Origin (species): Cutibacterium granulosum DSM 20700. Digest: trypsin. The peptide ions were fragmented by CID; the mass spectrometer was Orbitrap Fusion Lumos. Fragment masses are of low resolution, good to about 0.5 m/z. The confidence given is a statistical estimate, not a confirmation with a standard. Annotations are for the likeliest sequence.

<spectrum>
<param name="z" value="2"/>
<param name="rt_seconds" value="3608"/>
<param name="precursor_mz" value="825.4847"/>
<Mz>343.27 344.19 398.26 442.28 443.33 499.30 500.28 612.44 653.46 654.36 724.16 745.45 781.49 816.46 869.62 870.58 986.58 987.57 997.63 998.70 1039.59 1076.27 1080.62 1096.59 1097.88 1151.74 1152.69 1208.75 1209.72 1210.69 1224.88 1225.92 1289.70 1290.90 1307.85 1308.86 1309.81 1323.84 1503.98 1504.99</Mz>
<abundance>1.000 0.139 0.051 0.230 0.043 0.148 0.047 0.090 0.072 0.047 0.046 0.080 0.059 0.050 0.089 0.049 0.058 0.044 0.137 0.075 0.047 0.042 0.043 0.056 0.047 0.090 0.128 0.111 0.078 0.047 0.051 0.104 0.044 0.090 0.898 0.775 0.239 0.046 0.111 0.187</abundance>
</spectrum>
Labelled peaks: y3 +PVK = 343.27, y4 +V = 442.28, y5 +G = 499.30, y6 +L = 612.44, y8 +QE = 869.62, y9 +Q = 997.63, y10 +V = 1096.59, y11 +Q = 1224.88, y12 +V = 1323.84, b7 = 653.46, b8 +Q = 781.49, b11 +QEL = 1151.74, b12 +G = 1208.75, b13 +V = 1307.85, b15 +PV = 1503.98, b13-H2O = 1289.70, b13-NH3 = 1290.90, a5 = 398.26, p-H2O 2+ = 816.46, y4 13C = 443.33, y5 13C = 500.28, y8 13C = 870.58, y9 13C = 998.70, b12 13C = 1209.72, b13 13C = 1308.86
Putative peptide: GGIVVQVQQELGVPVK
Conf.: 0.99
Modifications: none
Calculated monoisotopic mass: 1648.9512 Da
Error: +2.2 ppm
Share of listed intensity explained: 78%
Backbone bonds with an ion: 10 of 15
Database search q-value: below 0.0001
Protein: Signal recognition particle receptor FtsY (ftsY, U1GES4)
Residues: 356-371
Species: Cutibacterium granulosum
Observed mass: 1648.955 Da
Order not fixed by the main ion series: G1-V4, Q9-E10, P14-V15